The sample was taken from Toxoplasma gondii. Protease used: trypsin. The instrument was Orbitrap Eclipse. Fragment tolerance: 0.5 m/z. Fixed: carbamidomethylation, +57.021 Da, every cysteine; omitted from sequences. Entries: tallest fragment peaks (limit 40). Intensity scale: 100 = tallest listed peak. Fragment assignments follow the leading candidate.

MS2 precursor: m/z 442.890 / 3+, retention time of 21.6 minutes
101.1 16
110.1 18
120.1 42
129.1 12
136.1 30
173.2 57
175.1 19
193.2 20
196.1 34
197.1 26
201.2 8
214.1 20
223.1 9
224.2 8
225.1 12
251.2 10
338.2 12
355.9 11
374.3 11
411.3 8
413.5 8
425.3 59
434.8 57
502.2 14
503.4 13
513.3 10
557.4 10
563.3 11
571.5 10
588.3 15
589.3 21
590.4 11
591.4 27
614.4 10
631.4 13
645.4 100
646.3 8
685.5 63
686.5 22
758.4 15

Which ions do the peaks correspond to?
175.1 y1; 374.3 y3; 502.2 y5; 589.3 y6; 591.4 b5; 413.5 b7++; 563.3 a5; 223.1 y4++ or b4++; 120.1 immonium F

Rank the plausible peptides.
#1 SREAFFSGAQAR 0.99

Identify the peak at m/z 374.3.
Assignment for m/z 374.3: y3, i.e. the last 3 residues (QAR), charge 1+.